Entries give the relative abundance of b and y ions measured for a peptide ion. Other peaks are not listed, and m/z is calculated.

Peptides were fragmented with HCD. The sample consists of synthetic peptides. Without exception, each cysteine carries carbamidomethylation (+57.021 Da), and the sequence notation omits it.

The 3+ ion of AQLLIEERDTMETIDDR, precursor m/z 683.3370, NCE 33
BEGIN PEAKS
(175.119, 36) y1;
(200.103, 83) b2;
(290.146, 55) y2;
(313.187, 42) b3;
(426.271, 54) b4;
(539.355, 16) b5;
(619.305, 13) y5;
(626.285, 7) y10++;
(690.807, 24) y11++;
(748.347, 5) y6;
(755.328, 26) y12++;
(811.870, 54) y13++;
(868.412, 74) y14++;
(924.954, 100) y15++;
(937.446, 4) b16++
END PEAKS

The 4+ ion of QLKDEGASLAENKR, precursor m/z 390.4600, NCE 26
BEGIN PEAKS
(152.111, 1) y2++;
(175.119, 14) y1;
(209.132, 18) y3++;
(242.150, 1) b2;
(243.140, 1) b4++;
(273.156, 4) y7+++;
(273.653, 4) y4++;
(296.835, 2) y8+++;
(303.214, 9) y2;
(309.172, 56) y5++;
(315.842, 1) y9+++;
(336.172, 1) b6++;
(365.714, 41) y6++;
(370.245, 1) b3;
(371.690, 1) b7++;
(397.198, 8) y11+++;
(409.230, 95) y7++;
(415.206, 1) b8++;
(417.257, 32) y3;
(439.897, 10) y12+++;
(444.749, 25) y8++;
(462.240, 1) b13+++;
(473.259, 32) y9++;
(477.591, 6) y13+++;
(485.272, 2) b4;
(537.781, 4) y10++;
(546.299, 50) y4;
(595.294, 11) y11++;
(614.314, 1) b5;
(617.337, 100) y5;
(659.341, 3) y12++;
(671.336, 1) b6;
(730.421, 11) y6;
(742.373, 1) b7;
(817.453, 8) y7;
(829.405, 1) b8;
(888.490, 1) y8;
(945.511, 1) y9
END PEAKS

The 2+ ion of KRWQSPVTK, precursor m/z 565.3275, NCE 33
BEGIN PEAKS
(147.113, 56) y1;
(248.160, 100) y2;
(285.203, 10) b2;
(343.690, 6) b5++;
(347.229, 4) y3;
(392.217, 35) b6++;
(441.751, 19) b7++;
(444.282, 22) y4;
(492.275, 19) b8++;
(501.280, 10) y8++;
(531.314, 10) y5;
(599.341, 16) b4;
(659.372, 5) y6;
(686.373, 32) b5;
(783.426, 5) b6;
(845.452, 7) y7;
(882.494, 99) b7;
(983.542, 21) b8;
(1001.553, 15) y8
END PEAKS

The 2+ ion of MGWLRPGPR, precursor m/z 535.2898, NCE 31
BEGIN PEAKS
(175.119, 48) y1;
(189.069, 9) b2;
(272.172, 8) y2;
(375.149, 35) b3;
(426.246, 100) y4;
(441.259, 9) y7++;
(448.234, 5) b8++;
(469.770, 11) y8++;
(488.233, 12) b4;
(644.334, 49) b5;
(798.408, 9) b7;
(895.461, 16) b8
END PEAKS

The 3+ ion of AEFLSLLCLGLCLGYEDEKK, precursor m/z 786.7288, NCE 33
BEGIN PEAKS
(147.113, 31) y1;
(201.087, 100) b2;
(275.208, 11) y2;
(348.155, 60) b3;
(404.250, 15) y3;
(519.277, 18) y4;
(648.320, 17) y5;
(656.316, 14) y11++;
(712.858, 11) y12++;
(792.873, 40) y13++;
(811.383, 12) y6;
(849.415, 49) y14++;
(868.405, 57) y7;
(905.958, 22) y15++;
(949.474, 44) y16++;
(981.489, 19) y8;
(1006.016, 22) y17++;
(1079.550, 18) y18++;
(1141.519, 36) y9;
(1254.604, 17) y10;
(1311.625, 68) y11;
(1424.709, 29) y12;
(1584.740, 15) y13
END PEAKS